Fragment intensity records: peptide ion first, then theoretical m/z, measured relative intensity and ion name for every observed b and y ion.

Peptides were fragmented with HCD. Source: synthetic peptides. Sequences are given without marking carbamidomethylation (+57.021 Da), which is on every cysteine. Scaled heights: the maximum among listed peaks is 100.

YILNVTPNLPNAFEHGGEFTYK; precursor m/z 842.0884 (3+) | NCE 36
```text
147.113 16 = y1
277.155 100 = b2
310.176 35 = y2
390.239 12 = b3
411.224 28 = y3
469.722 6 = y8^2+
504.282 10 = b4
558.292 13 = y4
603.350 7 = b5
700.318 9 = y12^2+
704.398 3 = b6
744.356 9 = y6
748.844 29 = y13^2+
801.378 36 = y7
805.386 11 = y14^2+
910.934 12 = y16^2+
938.437 47 = y8
961.458 5 = y17^2+
1067.479 18 = y9
1214.548 16 = y10
1285.585 10 = y11
1399.628 10 = y12
1496.680 70 = y13
1609.765 6 = y14
1820.860 5 = y16
```

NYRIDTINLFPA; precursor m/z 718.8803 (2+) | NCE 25
```text
187.108 100 = y2
278.114 1 = b2
334.176 11 = y3
434.215 1 = b3
438.732 1 = b7^2+
495.754 21 = b8^2+
547.299 1 = b4
552.296 22 = b9^2+
625.830 3 = b10^2+
662.326 2 = b5
674.356 1 = b11^2+
763.373 1 = b6
876.457 6 = b7
990.500 17 = b8
1103.584 28 = b9
1250.653 83 = b10
```

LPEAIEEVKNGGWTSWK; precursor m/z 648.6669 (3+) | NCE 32
```text
147.113 43 = y1
211.144 41 = b2
333.192 31 = y2
340.187 19 = b3
411.224 46 = b4
420.224 25 = y3
521.272 19 = y4
532.270 30 = y9^2+
581.804 31 = y10^2+
646.325 13 = y11^2+
653.350 5 = b6
707.351 17 = y5
710.846 47 = y12^2+
764.373 19 = y6
767.388 42 = y13^2+
782.393 15 = b7
802.907 98 = y14^2+
821.394 51 = y7
867.428 98 = y15^2+
881.461 9 = b8
899.444 5 = b16^2+
915.955 86 = y16^2+
935.437 100 = y8
1063.532 33 = y9
1162.600 13 = y10
1291.643 10 = y11
1420.686 11 = y12
```

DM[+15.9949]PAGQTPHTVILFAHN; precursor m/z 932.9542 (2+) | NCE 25
```text
263.070 11 = b2
270.120 16 = y2
341.157 9 = y3
431.159 11 = b4
488.225 7 = y4
601.309 9 = y5
616.240 5 = b6
689.345 2 = b13^2+
689.367 2 = y12^2+
714.393 6 = y6
717.287 9 = b7
717.878 6 = y13^2+
753.397 2 = y14^2+
762.879 2 = b14^2+
798.398 3 = b15^2+
801.923 100 = y15^2+
813.462 3 = y7
866.927 18 = b16^2+
875.441 21 = y16^2+
914.509 5 = y8
1051.568 2 = y9
1148.621 30 = y10
1151.515 2 = b11
1249.669 10 = y11
1264.599 4 = b12
1377.683 4 = b13
1377.727 4 = y12
1434.749 4 = y13
1595.789 2 = b15
```

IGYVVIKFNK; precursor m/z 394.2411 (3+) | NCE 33
```text
147.113 45 = y1
171.113 18 = b2
261.156 20 = y2
325.205 5 = y5^2+
334.176 5 = b3
374.739 25 = y6^2+
408.224 55 = y3
424.274 39 = y7^2+
505.805 13 = y8^2+
534.316 31 = y9^2+
536.319 53 = y4
649.403 86 = y5
748.472 100 = y6
847.540 42 = y7
```

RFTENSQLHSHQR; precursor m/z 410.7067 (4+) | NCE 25
```text
175.119 9 = y1
220.622 4 = y3^2+
264.138 7 = y4^2+
267.637 2 = b4^2+
303.178 17 = y2
304.177 56 = b2
324.659 3 = b5^2+
331.506 10 = y8^3+
332.667 49 = y5^2+
368.175 14 = b6^2+
389.209 88 = y6^2+
400.863 13 = b10^3+
405.224 90 = b3
432.204 3 = b7^2+
440.236 13 = y3
453.239 21 = y7^2+
488.746 2 = b8^2+
489.236 2 = b12^3+
496.755 100 = y8^2+
527.268 45 = y4
534.267 82 = b4
553.776 87 = y9^2+
618.297 7 = y10^2+
648.310 34 = b5
664.327 27 = y5
735.342 13 = b6
777.411 12 = y6
863.401 2 = b7
905.470 2 = y7
```